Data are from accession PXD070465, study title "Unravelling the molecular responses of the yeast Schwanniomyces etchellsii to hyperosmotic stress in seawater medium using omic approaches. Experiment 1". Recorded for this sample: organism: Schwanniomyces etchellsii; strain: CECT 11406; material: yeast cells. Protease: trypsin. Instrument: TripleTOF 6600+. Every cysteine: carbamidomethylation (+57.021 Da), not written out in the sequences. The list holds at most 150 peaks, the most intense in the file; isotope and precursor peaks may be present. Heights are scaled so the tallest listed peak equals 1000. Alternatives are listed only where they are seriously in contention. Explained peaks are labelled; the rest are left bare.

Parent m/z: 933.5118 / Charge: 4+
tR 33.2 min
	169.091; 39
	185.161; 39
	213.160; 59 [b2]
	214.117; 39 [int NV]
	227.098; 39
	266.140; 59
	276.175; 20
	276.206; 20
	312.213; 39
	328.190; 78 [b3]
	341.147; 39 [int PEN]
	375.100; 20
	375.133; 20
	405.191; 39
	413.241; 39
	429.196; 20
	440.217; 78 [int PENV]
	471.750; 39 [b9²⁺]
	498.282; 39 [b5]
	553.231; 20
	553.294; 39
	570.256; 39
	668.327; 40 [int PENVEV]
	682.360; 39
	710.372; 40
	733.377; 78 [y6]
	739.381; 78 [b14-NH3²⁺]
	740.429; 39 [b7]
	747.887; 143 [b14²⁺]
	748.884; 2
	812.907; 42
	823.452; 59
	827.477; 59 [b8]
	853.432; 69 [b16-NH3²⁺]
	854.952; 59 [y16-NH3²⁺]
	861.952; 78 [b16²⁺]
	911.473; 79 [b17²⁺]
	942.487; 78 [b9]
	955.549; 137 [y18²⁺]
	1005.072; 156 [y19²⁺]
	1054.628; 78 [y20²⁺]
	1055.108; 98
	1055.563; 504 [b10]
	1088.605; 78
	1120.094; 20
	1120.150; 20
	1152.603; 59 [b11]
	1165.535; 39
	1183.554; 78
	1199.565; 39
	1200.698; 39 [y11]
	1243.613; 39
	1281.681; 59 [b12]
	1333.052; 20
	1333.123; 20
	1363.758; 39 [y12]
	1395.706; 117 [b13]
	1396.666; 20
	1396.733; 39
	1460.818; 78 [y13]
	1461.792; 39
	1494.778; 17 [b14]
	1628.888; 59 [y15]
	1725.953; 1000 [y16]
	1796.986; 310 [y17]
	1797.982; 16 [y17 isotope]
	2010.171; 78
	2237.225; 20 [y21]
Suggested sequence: IVDGLNKSDLPENVEVVIAPPAPYLALAVSENKQK [0.99]
Formula: C168H276N42O53
Precursor mass error: -0.3 ppm
Intensity explained: 75%
Bond coverage: 21 of 34
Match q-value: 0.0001
Measured neutral mass: 3730.018 Da